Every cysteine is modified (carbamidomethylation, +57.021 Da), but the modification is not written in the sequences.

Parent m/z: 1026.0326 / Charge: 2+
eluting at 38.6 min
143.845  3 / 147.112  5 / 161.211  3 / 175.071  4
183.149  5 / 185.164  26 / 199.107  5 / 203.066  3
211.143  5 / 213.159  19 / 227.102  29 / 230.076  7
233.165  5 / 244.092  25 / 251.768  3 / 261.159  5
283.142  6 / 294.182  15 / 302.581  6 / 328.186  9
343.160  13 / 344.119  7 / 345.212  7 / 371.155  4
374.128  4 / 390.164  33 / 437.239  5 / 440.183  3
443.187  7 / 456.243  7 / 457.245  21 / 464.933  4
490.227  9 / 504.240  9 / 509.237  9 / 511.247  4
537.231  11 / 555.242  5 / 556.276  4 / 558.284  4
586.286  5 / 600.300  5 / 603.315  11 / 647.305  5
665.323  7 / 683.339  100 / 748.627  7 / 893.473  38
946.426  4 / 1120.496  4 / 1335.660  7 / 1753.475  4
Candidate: IVDQFINDNVPIPEYFK (99%)
Calculated mass: 2050.0411 Da | Precursor error: +4.6 ppm | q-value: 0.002 | Taxon: Plasmodium falciparum | Precursor neutral mass: 2050.051 Da
What each peak is: y_1 147.112; y_2 294.182; y_3 457.245; y_4 586.286; y_5 683.339; y_7 893.473; y_11 1335.660; b_2 213.159; b_3 328.186; b_4 456.243; b_5 603.315; y_5-18 665.323; a_2 185.164; int. PI-28 183.149; int. PE-28 199.107; int. PI 211.143; int. PE 227.102; int. ND 230.076; int. FI-28 233.165; int. DQ 244.092; int. FI 261.159; int. VDQ 343.160; int. NDN 344.119; int. PEY 390.164; int. PIPE 437.239; int. EYF 440.183; int. NDNV 443.187; int. VDQF 490.227; int. DQFI 504.240; int. PEYF 537.231; int. PIPEY 600.300

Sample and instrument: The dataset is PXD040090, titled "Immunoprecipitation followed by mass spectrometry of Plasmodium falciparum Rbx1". The sample was obtained from Plasmodium falciparum 3D7. Conditions of this sample: genotype: episomal PfRbx1-myc expression; treatment: Myc-Trap immunoprecipitation; extract: anti-Myc immunoprecipitate eluate. The sample was digested using trypsin. Fragmentation by HCD; spectra measured on Q Exactive HF.